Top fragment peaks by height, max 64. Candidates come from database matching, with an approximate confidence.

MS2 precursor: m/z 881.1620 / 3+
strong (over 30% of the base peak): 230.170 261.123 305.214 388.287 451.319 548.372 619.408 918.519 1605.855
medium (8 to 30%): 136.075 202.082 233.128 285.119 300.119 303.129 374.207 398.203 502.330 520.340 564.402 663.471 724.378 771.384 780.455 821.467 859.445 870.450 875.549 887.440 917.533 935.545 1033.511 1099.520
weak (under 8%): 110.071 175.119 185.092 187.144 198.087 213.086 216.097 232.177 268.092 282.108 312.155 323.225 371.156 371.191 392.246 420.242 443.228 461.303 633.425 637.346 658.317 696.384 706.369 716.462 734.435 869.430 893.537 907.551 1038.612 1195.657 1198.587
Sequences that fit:
  SNTISK(tmtpro)PYISNTLPSDAPK(tmtpro), 99%
Modified residues: a TMTpro tag on K6 and a TMTpro tag on K19; Molecular formula: C105[13C]14H195N25[15N]4O37; Calculated monoisotopic mass: 2640.4620 Da; Error: +0.8 ppm; Matched intensity: 52%; From protein: Cordon-bleu protein-like 1 (Cobll1, Q3UMF0); Taxon: Mus musculus; Observed mass: 2640.464 Da
Assigned peaks: 136.075 imm Y, 202.082 b_2, 282.108 int PSD-H2O, 285.119 b_3-H2O, 300.119 int PSD, 303.129 b_3, 305.214 whole tag, 371.156 int PSDA, 374.207 int PYI, 398.203 b_4-H2O, 451.319 y_1, 548.372 y_2, 619.408 y_3, 633.425 int ISK(tmtpro), 734.435 y_4, 780.455 y_16 3+, 821.467 y_5, 907.551 a_6, 917.533 b_6-H2O, 918.519 y_6, 935.545 b_6, 1195.657 b_8

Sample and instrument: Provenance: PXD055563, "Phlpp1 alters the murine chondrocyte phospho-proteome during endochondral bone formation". The analysed material came from Mus musculus. The sample: material: chondrocytes; extract: total protein (unenriched); fraction: 06. The enzyme used for digestion was trypsin. Data were collected on Orbitrap Fusion Lumos.